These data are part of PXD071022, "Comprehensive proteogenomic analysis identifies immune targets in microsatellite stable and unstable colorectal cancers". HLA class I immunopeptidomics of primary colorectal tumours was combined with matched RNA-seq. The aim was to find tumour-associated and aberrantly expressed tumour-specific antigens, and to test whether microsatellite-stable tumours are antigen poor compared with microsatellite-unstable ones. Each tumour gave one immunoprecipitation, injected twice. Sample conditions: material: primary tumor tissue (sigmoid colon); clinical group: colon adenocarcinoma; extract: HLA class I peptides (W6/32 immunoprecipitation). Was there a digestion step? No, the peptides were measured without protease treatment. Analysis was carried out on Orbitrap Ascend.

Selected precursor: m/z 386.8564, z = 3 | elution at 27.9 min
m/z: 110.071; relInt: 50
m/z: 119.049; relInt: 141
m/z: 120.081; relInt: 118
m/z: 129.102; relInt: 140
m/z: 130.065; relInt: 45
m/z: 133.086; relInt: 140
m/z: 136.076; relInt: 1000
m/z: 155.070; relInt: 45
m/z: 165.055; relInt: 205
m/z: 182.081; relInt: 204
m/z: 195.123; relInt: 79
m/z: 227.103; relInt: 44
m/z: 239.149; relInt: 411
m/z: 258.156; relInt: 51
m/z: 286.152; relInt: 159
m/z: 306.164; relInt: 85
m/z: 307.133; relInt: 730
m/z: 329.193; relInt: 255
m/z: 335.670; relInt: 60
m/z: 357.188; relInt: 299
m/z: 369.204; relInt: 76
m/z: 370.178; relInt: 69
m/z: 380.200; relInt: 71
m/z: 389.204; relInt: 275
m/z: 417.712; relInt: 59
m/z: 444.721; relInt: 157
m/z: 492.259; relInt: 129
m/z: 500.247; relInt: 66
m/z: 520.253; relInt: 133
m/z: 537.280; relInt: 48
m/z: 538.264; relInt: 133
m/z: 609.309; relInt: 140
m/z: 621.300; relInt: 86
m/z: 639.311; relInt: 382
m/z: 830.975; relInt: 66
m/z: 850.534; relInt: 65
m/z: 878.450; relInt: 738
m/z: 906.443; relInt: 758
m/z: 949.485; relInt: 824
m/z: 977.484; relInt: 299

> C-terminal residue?
Residue: tyrosine (Y).

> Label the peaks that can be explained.
136.076 [imm. Y], 182.081 [y1], 258.156 [a2], 286.152 [b2], 329.193 [a3], 357.188 [b3], 380.200 [b6-H2O 2+], 389.204 [b6 2+], 444.721 [b7-H2O 2+], 492.259 [a4], 520.253 [b4], 538.264 [y4], 621.300 [b5], 639.311 [y5], 878.450 [a7], 906.443 [b7], 949.485 [a8], 977.484 [b8]

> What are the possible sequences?
REAYTREAY
Confidence in the match: 0.99

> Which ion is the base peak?
The peak at m/z 136.076 belongs to imm. Y, i.e. the immonium ion of tyrosine.